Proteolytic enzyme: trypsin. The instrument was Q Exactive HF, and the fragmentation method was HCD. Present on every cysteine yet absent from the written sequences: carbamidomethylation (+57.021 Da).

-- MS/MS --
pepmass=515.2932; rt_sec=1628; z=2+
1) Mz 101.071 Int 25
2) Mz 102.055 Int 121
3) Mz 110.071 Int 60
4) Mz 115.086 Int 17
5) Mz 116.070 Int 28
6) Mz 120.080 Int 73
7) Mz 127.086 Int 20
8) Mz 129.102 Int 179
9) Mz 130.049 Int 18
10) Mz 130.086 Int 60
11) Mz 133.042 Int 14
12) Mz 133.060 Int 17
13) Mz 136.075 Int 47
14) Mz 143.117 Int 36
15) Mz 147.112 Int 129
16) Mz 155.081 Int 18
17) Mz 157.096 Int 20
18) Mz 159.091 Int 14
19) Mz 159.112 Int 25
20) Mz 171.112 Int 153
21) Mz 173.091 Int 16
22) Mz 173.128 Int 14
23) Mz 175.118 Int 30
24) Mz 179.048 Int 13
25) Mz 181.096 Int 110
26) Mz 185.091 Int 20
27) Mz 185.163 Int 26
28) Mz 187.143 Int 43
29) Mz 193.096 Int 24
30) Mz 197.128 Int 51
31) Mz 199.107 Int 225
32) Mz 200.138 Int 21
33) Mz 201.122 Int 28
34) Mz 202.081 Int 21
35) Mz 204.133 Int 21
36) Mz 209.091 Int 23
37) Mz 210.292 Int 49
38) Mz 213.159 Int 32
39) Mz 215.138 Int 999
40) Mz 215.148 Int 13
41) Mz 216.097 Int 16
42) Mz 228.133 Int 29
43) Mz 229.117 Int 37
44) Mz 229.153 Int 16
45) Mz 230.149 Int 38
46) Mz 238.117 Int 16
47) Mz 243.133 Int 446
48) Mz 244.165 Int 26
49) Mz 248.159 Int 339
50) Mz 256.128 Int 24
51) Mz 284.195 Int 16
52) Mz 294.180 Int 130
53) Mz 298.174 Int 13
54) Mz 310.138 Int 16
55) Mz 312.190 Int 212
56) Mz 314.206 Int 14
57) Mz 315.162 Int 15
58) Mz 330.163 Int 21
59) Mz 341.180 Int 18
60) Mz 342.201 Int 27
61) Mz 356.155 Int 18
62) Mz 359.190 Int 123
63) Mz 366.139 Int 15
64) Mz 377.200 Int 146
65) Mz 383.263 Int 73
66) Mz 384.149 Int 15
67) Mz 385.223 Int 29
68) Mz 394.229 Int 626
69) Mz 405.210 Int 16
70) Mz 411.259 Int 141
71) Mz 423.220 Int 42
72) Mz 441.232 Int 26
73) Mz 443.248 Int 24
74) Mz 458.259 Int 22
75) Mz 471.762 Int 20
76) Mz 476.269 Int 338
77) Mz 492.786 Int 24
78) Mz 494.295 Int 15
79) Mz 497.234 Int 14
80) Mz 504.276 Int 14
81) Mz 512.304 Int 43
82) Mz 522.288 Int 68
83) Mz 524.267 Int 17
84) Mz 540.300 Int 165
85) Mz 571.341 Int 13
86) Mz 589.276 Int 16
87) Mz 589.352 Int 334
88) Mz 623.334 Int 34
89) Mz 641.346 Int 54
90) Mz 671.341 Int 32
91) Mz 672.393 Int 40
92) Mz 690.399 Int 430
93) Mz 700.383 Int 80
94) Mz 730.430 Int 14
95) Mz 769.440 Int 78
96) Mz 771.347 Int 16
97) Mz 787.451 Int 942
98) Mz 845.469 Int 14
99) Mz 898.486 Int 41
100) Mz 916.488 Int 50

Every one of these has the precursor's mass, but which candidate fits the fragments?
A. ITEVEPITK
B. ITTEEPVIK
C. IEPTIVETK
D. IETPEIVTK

C - IEPTIVETK. Matched b and y ions by option: 5 for A, 3 for B, 11 for C and 8 for D.

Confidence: 0.99
Peaks accounted for: 215.14: a2; 787.45: y7; 394.23: y7(2+); 243.13: b2; 690.40: y6; 248.16: y2; 476.27: y4; 589.35: y5; 199.11: int. PT; 312.19: a3; 129.10: y1-H2O; 540.30: int. PTIVE; 171.11: int. PT-CO; 377.20: y3; 411.26: int. PTIV; 147.11: y1; 359.19: y3-H2O; 102.06: Imm-E; 181.10: int. PT-H2O; 769.44: y7-H2O; 130.09: y1-NH3; 641.35: int. PTIVET; 916.49: y8; 423.22: b4-H2O; 898.49: y8-H2O; 672.39: y6-H2O; 230.15: y2-H2O; 229.12: int. VE; 213.16: int. IV; 385.22: y7-H2O(2+); 201.12: int. VE-CO; 342.20: int. IVE; 441.23: b4; 185.16: int. IV-CO; 443.25: int. TIVE; 458.26: y4-H2O; 330.16: int. VET; 314.21: int. TIV; 571.34: y5-H2O